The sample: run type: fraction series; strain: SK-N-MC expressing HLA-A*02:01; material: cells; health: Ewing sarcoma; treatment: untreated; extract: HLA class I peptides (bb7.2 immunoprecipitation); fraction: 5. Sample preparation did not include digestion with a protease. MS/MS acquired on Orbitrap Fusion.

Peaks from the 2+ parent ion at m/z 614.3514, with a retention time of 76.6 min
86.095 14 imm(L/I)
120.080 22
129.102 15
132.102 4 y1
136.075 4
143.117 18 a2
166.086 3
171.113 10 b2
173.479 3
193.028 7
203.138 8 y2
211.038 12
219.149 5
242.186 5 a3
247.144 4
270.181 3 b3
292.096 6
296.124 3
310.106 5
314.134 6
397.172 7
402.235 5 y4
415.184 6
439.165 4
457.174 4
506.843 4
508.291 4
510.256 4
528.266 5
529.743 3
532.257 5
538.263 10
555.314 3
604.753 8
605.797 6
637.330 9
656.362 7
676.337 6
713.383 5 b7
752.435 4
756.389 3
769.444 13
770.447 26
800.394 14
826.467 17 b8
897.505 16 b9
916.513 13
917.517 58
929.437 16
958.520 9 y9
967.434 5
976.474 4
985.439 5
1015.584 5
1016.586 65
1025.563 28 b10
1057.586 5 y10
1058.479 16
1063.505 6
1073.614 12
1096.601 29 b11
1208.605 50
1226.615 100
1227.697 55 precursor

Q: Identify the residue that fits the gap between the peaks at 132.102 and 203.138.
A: The two peaks differ by 71.036; this matches alanine (A), residue mass 71.037.

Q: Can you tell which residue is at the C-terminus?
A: Leucine or isoleucine, L/I.

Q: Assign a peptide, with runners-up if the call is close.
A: GLVDEKALAQAL (high, 99%)
Likely co-fragmented peptide: GLEEYVRESF, charge 2, m/z 614.80; its peaks: y1 166.09, y4 538.26, y5 637.33, y6 800.39, y7 929.44, b8 976.47, y8 1058.48, b9 1063.51